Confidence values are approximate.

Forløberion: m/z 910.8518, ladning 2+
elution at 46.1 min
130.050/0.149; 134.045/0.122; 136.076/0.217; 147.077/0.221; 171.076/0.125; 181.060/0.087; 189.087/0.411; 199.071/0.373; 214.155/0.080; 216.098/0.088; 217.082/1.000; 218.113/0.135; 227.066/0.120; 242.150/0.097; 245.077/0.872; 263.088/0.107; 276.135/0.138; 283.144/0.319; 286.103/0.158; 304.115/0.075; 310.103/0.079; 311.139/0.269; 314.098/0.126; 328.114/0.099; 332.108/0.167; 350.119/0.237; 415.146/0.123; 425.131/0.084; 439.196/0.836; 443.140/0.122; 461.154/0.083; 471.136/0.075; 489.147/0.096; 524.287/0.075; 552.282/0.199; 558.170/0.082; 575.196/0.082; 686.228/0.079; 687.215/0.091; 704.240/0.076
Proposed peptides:
1. YFQISQDEDESESED (0.90)
Mods: none | Share of listed intensity explained: 75% | Backbone bonds with an ion: 6 of 14 | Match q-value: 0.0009 | From protein: Ribosomal protein eL22-like (RPL22L1, Q6P5R6) | Position in protein: 108-122 | Organism: Homo sapiens
Fragment ions:
| m/z | ion |
|---|---|
| 134.05 | y1+ |
| 263.09 | y2+ |
| 350.12 | y3+ |
| 311.14 | b2+ |
| 439.20 | b3+ |
| 552.28 | b4+ |
| 245.08 | y2-H2O+ |
| 332.11 | y3-H2O+ |
| 461.15 | y4-H2O+ |
| 283.14 | a2+ |
| 524.29 | a4+ |
| 189.09 | internal-ES-CO |
| 199.07 | internal-ES-H2O |
| 214.16 | internal-QI-CO |
| 216.10 | internal-SQ |
| 217.08 | internal-ES |
| 242.15 | internal-QI |
| 276.14 | internal-FQ |
| 286.10 | internal-SES-H2O |
| 304.12 | internal-SES |
| 489.15 | internal-DEDE |
| 136.08 | Imm-Y |

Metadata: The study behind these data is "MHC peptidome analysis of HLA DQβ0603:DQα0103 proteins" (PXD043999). Organism: Homo sapiens. HLA class II DQB1*06:03:DQA1*01:03 proteins were purified from two EBV-transformed B cell lines and their bound peptides were identified by LC-MS/MS. The question is which HLA class I derived peptides are presented, in a line strongly reactive to a patient serum versus a weakly reactive one. Sample details: material: EBV-transformed B cell line, HLA-DQ peptidome. The analysis was done without digesting the sample with a protease. The instrument was Q Exactive, and the fragmentation method was HCD.